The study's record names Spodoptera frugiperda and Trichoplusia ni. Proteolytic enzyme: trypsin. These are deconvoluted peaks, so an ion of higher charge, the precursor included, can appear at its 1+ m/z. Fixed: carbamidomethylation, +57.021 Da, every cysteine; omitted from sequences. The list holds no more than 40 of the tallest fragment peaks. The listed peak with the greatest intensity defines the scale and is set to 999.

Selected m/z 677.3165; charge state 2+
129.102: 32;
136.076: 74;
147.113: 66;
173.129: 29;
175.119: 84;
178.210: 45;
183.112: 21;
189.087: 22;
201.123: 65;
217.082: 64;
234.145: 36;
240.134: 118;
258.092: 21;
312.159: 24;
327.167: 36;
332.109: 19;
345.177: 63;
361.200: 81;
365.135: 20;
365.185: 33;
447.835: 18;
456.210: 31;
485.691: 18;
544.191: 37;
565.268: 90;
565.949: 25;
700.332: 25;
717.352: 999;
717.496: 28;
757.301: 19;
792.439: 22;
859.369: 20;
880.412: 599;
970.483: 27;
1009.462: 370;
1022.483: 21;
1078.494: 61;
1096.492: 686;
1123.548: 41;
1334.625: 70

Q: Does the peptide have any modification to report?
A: Negative.

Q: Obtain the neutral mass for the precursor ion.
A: Using (m/z − 1.00728) × 2, the mass is 1352.618 Da.

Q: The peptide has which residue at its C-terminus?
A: Arginine, R.

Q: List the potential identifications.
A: {"GSLSEYPCVWR": 0.99}

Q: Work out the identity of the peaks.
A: imm(Y) at 136.076 | int(SL-CO) at 173.129 | y_1+ at 175.119 | int(SL-H2O) at 183.112 | int(SE-CO) at 189.087 | int(SL) at 201.123 | int(SE) at 217.082 | b_3-H2O+ at 240.134 | int(PC) at 258.092 | b_4-H2O+ at 327.167 | b_4+ at 345.177 | y_2+ at 361.200 | b_5-H2O+ at 456.210 | y_5-NH3+ at 700.332 | y_5+ at 717.352 | y_6+ at 880.412 | y_7+ at 1009.462 | y_8+ at 1096.492